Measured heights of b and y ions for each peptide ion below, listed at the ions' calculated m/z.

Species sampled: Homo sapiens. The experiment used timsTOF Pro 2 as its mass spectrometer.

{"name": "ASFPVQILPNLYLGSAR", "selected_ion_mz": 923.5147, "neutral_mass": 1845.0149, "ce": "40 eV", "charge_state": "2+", "ms2": [[306.145, 305, "b3"], [333.188, 116, "y3"], [390.210, 294, "y4"], [403.198, 668, "b4"], [502.266, 505, "b5"], [503.294, 846, "y5"], [630.325, 200, "b6"], [666.357, 247, "y6"], [743.409, 337, "b7"], [779.441, 195, "y7"], [856.493, 473, "b8"], [893.484, 121, "y8"], [953.545, 110, "b9"], [990.537, 999, "y9"], [1103.621, 294, "y10"], [1180.672, 152, "b11"], [1216.705, 352, "y11"], [1344.763, 300, "y12"], [1443.832, 142, "y13"], [1540.885, 231, "y14"]]}

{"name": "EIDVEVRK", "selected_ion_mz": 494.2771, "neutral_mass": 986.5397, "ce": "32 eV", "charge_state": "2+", "ms2": [[358.161, 704, "b3"], [402.282, 295, "y3"], [531.325, 848, "y4"], [630.393, 999, "y5"], [745.420, 905, "y6"], [858.504, 339, "y7"]]}

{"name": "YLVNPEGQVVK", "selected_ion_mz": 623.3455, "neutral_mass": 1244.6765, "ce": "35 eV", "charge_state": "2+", "ms2": [[246.181, 482, "y2"], [277.155, 475, "b2"], [490.266, 78, "b4"], [530.330, 687, "y5"], [587.319, 524, "b5"], [659.372, 574, "y6"], [756.425, 744, "y7"], [870.468, 999, "y8"], [969.536, 708, "y9"], [1082.620, 135, "y10"]]}

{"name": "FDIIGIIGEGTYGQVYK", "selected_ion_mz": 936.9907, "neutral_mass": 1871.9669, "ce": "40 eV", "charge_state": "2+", "ms2": [[263.103, 539, "b2"], [310.176, 999, "y2"], [376.187, 956, "b3"], [409.245, 503, "y3"], [489.271, 345, "b4"], [537.303, 388, "y4"], [546.292, 352, "b5"], [594.325, 402, "y5"], [659.376, 978, "b6"], [757.388, 402, "y6"], [772.460, 496, "b7"], [829.482, 395, "b8"], [858.436, 288, "y7"], [915.457, 402, "y8"], [958.524, 446, "b9"], [1044.500, 266, "y9"], [1101.521, 625, "y10"], [1116.594, 244, "b11"], [1214.605, 431, "y11"], [1327.689, 510, "y12"], [1336.678, 374, "b13"], [1384.711, 481, "y13"], [1464.737, 237, "b14"], [1497.795, 72, "y14"]]}

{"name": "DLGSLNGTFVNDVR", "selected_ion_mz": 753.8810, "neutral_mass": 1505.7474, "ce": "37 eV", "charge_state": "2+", "ms2": [[373.172, 811, "b4"], [486.256, 245, "b5"], [503.257, 490, "y4"], [600.299, 434, "b6"], [602.326, 631, "y5"], [749.394, 726, "y6"], [758.368, 434, "b8"], [850.442, 584, "y7"], [907.463, 170, "y8"], [1004.505, 424, "b10"], [1021.506, 999, "y9"], [1118.548, 424, "b11"], [1134.590, 434, "y10"], [1221.622, 85, "y11"], [1278.644, 94, "y12"]]}

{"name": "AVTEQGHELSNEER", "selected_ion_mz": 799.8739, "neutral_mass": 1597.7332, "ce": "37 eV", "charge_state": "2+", "ms2": [[272.160, 293, "b3"], [304.162, 397, "y2"], [401.203, 309, "b4"], [433.204, 345, "y3"], [529.262, 278, "b5"], [547.247, 422, "y4"], [586.283, 155, "b6"], [634.279, 999, "y5"], [723.342, 530, "b7"], [747.363, 876, "y6"], [852.385, 355, "b8"], [876.406, 474, "y7"], [965.469, 304, "b9"], [1013.465, 716, "y8"], [1052.501, 273, "b10"], [1070.486, 489, "y9"], [1166.544, 108, "b11"], [1198.545, 268, "y10"], [1295.586, 350, "b12"], [1424.629, 46, "b13"], [1428.635, 139, "y12"]]}

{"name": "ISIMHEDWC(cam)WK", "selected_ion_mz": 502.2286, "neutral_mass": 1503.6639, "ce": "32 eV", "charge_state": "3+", "ms2": [[493.223, 999, "y3"], [530.719, 666, "y7^2+"], [596.239, 963, "y8^2+"], [679.302, 285, "y4"], [794.329, 785, "y5"], [1060.431, 321, "y7"], [1191.471, 738, "y8"]]}

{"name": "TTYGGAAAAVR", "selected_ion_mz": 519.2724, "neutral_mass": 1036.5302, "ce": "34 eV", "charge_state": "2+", "ms2": [[345.224, 999, "y3"], [416.262, 672, "y4"], [558.336, 538, "y6"], [615.357, 557, "y7"], [622.283, 432, "b7"], [672.379, 980, "y8"], [835.442, 922, "y9"]]}

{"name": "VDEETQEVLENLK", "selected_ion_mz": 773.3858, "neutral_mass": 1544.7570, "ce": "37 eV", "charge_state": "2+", "ms2": [[344.145, 323, "b3"], [374.240, 275, "y3"], [473.188, 314, "b4"], [503.282, 357, "y4"], [574.235, 169, "b5"], [616.366, 893, "y5"], [702.294, 294, "b6"], [715.435, 719, "y6"], [831.337, 294, "b7"], [844.477, 545, "y7"], [930.405, 43, "b8"], [972.536, 999, "y8"], [1043.489, 198, "b9"], [1073.584, 338, "y9"], [1202.626, 188, "y10"], [1286.575, 106, "b11"], [1331.669, 97, "y11"], [1446.696, 159, "y12"]]}

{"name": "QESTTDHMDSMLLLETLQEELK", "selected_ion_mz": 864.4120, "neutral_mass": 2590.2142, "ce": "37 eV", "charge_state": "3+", "ms2": [[258.108, 259, "b2"], [260.197, 410, "y2"], [389.239, 243, "y3"], [518.282, 491, "y4"], [551.803, 248, "y9^2+"], [566.714, 497, "b10^2+"], [608.345, 437, "y10^2+"], [632.234, 626, "b11^2+"], [646.341, 265, "y5"], [662.263, 248, "b6"], [688.776, 599, "b12^2+"], [745.319, 707, "b13^2+"], [759.425, 59, "y6"], [799.322, 146, "b7"], [801.861, 702, "b14^2+"], [860.472, 999, "y7"], [866.382, 454, "b15^2+"], [916.906, 394, "b16^2+"], [973.448, 232, "b17^2+"], [989.515, 373, "y8"], [1102.599, 265, "y9"], [1124.048, 292, "y19^2+"], [1166.520, 275, "b20^2+"], [1167.564, 330, "y20^2+"], [1215.683, 275, "y10"], [1223.062, 351, "b21^2+"], [1263.462, 292, "b11"], [1376.546, 119, "b12"], [1489.630, 119, "b13"]]}

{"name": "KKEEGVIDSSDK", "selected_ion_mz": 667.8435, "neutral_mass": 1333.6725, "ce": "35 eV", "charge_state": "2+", "ms2": [[436.204, 999, "y4"], [551.231, 250, "y5"], [664.315, 721, "y6"], [899.483, 708, "b8"], [949.447, 125, "y9"], [986.515, 472, "b9"], [1078.490, 333, "y10"], [1188.574, 763, "b11"], [1206.585, 611, "y11"]]}

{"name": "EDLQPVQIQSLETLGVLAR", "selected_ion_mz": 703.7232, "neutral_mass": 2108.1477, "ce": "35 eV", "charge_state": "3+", "ms2": [[246.156, 523, "y2"], [358.161, 455, "b3"], [359.240, 207, "y3"], [458.309, 531, "y4"], [486.219, 999, "b4"], [515.330, 964, "y5"], [583.272, 496, "b5"], [593.843, 510, "y11^2+"], [628.414, 413, "y6"], [682.341, 407, "b6"], [729.462, 413, "y7"], [810.399, 358, "b7"], [812.475, 517, "y15^2+"], [858.504, 441, "y8"], [923.483, 400, "b8"], [971.588, 310, "y9"], [1058.620, 234, "y10"], [1186.679, 62, "y11"], [1299.763, 358, "y12"]]}

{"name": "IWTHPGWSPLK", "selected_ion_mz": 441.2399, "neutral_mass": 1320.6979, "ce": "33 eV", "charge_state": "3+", "ms2": [[357.250, 819, "y3"], [444.282, 719, "y4"], [538.277, 360, "b4"], [630.361, 839, "y5"], [687.382, 480, "y6"], [692.352, 999, "b6"], [784.435, 539, "y7"]]}

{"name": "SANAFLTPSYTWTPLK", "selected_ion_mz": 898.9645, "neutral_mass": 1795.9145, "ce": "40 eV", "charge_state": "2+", "ms2": [[273.119, 777, "b3"], [344.156, 444, "b4"], [357.250, 454, "y3"], [458.297, 928, "y4"], [491.225, 999, "b5"], [604.309, 272, "b6"], [644.377, 928, "y5"], [705.357, 908, "b7"], [745.424, 222, "y6"], [802.409, 838, "b8"], [995.520, 696, "y8"], [1092.572, 192, "y9"], [1193.620, 726, "y10"], [1306.704, 202, "y11"], [1453.773, 111, "y12"]]}